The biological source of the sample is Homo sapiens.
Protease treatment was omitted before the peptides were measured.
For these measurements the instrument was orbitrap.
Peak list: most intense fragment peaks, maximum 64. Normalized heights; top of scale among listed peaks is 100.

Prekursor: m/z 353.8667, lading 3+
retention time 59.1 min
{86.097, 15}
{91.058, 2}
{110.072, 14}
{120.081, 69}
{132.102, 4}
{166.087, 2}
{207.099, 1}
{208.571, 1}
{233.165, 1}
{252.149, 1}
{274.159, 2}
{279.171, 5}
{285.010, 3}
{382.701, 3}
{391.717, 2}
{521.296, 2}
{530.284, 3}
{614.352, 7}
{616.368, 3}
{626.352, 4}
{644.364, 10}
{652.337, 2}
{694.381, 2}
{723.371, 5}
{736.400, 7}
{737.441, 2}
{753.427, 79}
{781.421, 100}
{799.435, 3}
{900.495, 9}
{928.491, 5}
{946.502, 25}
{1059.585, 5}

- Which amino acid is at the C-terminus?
  Residue: leucine or isoleucine (L/I).

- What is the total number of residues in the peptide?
  8 residues long.

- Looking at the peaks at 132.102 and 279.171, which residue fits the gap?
  For a gap of 147.069, the match is phenylalanine (F), with residue mass 147.068.

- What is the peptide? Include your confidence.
    RRFSPHFL - 0.99

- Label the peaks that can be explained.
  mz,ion
132.102,y(1)
279.171,y(2)
274.159,b(4)^2
644.364,b(5)
781.421,b(6)
928.491,b(7)
530.284,b(4)-NH3
626.352,b(5)-H2O
382.701,b(6)-NH3^2
616.368,a(5)
753.427,a(6)
900.495,a(7)
1059.585,p
86.097,immonium L/I
110.072,immonium H
120.081,immonium F

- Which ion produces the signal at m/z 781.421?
  The annotation at m/z 781.421 is b(6), which stands for the first 6 residues (RRFSPH), charge 1+.

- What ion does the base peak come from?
  Peak at m/z 781.421, assigned b(6): the first 6 residues (RRFSPH), charge 1+.